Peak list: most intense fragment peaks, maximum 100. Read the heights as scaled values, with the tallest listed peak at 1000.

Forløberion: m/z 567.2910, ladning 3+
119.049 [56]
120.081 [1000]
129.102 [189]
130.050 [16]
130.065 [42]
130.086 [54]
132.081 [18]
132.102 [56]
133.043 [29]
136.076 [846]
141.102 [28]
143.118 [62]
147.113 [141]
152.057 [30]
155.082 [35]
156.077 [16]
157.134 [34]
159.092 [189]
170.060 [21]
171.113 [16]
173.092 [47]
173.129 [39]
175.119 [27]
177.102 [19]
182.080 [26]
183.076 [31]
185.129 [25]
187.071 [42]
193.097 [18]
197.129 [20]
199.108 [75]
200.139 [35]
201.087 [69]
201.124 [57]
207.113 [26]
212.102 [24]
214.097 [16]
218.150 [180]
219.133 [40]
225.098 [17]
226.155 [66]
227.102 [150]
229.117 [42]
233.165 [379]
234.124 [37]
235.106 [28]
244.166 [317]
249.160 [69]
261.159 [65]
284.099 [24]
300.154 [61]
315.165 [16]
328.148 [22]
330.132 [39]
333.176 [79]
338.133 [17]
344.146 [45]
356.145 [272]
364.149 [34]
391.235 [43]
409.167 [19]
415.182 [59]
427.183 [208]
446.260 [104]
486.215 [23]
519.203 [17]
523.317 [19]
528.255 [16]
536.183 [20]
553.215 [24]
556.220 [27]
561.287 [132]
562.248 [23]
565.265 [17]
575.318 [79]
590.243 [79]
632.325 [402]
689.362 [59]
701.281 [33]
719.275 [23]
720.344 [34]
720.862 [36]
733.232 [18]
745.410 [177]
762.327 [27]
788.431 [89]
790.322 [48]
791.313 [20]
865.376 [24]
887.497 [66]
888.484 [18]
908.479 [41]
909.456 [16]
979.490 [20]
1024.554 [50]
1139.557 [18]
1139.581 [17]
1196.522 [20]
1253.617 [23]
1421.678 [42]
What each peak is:
  147.113 y1
  244.166 y2
  391.235 y3
  575.318 y5
  689.362 y6
  788.431 y7
  887.497 y8
  1024.554 y9
  1139.581 y10
  1253.617 y11
  261.159 b2
  561.287 b4
  129.102 y1-18
  130.086 y1-17
  226.155 y2-18
  1421.678 y12-18
  233.165 a2
  553.215 int WNN(+0.98)H
  120.081 F immonium
  159.092 W immonium
Likeliest peptide: FLWNN(+0.98)HVVNPSFPK
Est. probability: 0.85
Other contenders: FLWN(+0.98)NHVVNPSFPK - 0.15
Modifications: deamidation on N5
Precursor error: -0.4 ppm
Share of listed intensity explained: 39%
Backbone bonds with an ion: 11 of 13
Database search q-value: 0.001
Protein's organism: Mus musculus
Order not fixed by the main ion series: F1-L2, P10-S11

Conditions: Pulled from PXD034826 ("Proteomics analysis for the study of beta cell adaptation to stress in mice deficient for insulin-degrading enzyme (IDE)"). The specimen is from Mus musculus. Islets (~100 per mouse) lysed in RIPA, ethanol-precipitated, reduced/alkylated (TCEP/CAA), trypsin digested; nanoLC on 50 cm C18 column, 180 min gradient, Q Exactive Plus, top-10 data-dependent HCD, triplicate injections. Sample details: strain: NOD; material: pancreatic islets. Proteins were digested with trypsin. The peak lists were processed by MaxQuant, which moves fragments of known charge to their 1+ m/z.